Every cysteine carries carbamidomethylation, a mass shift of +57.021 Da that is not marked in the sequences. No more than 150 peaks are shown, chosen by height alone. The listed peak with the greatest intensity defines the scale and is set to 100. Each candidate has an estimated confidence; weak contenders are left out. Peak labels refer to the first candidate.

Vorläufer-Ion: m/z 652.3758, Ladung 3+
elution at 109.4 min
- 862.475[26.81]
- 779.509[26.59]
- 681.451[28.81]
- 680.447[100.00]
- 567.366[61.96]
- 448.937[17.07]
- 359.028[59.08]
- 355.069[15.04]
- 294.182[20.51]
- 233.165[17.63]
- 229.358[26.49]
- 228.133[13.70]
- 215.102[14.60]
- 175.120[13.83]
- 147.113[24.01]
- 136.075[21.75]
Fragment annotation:
y1 147.113
VQ internal 228.133
y2 294.182
b5 567.366
b6 680.447
b6 13C 681.451
b7 779.509
y8 862.475
ID: TRPVLIVADQGGNVQLFK
Chance of being right: 90%
Modified residues: none
Chemical formula: C88H147N25O25
Calculated monoisotopic mass: 1954.1000 Da
Explained intensity: 62%
Backbone bonds with an ion: 6 of 17
From protein: U3 small nucleolar RNA-associated protein 18 homolog (B0280.9, P42000)
Residues: 130-147
Protein's organism: Caenorhabditis elegans
Measured neutral mass: 1954.106 Da

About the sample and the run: organism=Caenorhabditis elegans. Recorded for this sample: material: whole animals, neuronal proteins labelled by TurboID; genotype: pkc-1(nj3) loss of function; pan-neuronal TurboID; time: young adult; extract: streptavidin-enriched proteins, total peptides. The digesting enzyme was trypsin. Acquired on Q Exactive HF with HCD.